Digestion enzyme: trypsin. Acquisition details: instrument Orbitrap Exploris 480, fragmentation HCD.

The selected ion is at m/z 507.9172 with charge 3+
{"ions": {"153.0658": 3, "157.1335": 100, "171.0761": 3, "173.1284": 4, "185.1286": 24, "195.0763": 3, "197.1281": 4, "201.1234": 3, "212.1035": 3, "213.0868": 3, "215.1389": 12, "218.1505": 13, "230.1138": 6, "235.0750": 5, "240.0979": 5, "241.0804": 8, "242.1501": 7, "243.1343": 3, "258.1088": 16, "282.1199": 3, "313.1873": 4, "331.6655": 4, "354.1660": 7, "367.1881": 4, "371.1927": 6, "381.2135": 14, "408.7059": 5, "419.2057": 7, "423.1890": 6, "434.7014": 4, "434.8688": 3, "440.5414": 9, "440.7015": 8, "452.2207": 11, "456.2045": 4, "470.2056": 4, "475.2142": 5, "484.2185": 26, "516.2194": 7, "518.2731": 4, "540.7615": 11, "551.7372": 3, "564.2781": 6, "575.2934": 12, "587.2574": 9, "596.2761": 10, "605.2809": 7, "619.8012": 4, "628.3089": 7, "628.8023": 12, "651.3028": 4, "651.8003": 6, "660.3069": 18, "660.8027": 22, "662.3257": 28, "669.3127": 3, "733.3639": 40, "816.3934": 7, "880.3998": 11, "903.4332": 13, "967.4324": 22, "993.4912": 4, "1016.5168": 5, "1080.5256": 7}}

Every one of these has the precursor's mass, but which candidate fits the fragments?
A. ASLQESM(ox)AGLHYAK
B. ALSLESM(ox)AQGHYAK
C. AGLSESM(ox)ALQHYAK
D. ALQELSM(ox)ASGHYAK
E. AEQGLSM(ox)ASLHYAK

The answer is D, ALQELSM(ox)ASGHYAK.

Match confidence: confident
Ion assignments: a2+ at 157.1335, y7+ at 733.3639, y6+ at 662.3257, y9++ at 484.2185, b2+ at 185.1286, y9+ at 967.4324, y12-NH3++ at 660.8027, y12-H2O++ at 660.3069, internal QE at 258.1088, y3+ at 381.2135, y2+ at 218.1505, y9-CH4SO+ at 903.4332, internal EL-CO at 215.1389, y5+ at 575.2934, y10++ at 540.7615, y8+ at 880.3998, y9-CH4SO++ at 452.2207, y11-H2O++ at 596.2761, y8++ at 440.7015, internal LQ at 242.1501, y11++ at 605.2809, internal QE-CO at 230.1138, internal LQE at 371.1927, internal SM(ox) at 235.0750, y9-H2O++ at 475.2142, internal QE-H2O at 240.0979, y10-CH4SO+ at 1016.5168, y8-CH4SO++ at 408.7059, y4+ at 518.2731, b3+ at 313.1873, y7++ at 367.1881, y6++ at 331.6655, internal EL at 243.1343, internal SGH at 282.1199, y12++ at 669.3127, y2-NH3+ at 201.1234